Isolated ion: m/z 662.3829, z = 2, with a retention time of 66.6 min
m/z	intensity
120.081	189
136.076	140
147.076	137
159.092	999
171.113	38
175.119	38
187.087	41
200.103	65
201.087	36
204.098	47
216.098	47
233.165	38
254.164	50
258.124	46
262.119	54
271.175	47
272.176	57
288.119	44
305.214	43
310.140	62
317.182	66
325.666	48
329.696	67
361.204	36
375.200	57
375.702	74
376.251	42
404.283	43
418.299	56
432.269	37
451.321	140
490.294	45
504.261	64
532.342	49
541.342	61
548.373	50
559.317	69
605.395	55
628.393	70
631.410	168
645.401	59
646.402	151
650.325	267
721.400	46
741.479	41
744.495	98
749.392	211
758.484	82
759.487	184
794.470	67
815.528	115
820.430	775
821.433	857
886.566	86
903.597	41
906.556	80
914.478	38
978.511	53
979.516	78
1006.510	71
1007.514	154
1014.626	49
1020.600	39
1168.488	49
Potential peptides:
1) [+304.2071]-INVLAAQYQ [90%]
PTMs: a TMTpro tag on the N-terminus | Molecular formula: C54[13C]7H99N13[15N]2O17 | Error: -0.5 ppm | Taxon: Mus musculus | Order not fixed by the main ion series: none
Assigned peaks:
- Imm-Y, 136.076
- y(1), 147.076
- intact tag, 305.214
- y(2), 310.140
- b(1), 418.299
- b(2), 532.342
- b(3), 631.410
- b(4), 744.495
- b(5), 815.528
- b(6), 886.566
- b(7), 1014.626

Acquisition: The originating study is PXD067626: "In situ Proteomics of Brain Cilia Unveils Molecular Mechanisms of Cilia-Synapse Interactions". Biological source: Mus musculus. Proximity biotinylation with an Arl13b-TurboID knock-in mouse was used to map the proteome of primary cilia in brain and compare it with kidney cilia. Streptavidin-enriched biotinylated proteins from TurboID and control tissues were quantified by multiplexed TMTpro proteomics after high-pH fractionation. Peptides were produced with trypsin as the protease. Fragment ions were generated by HCD.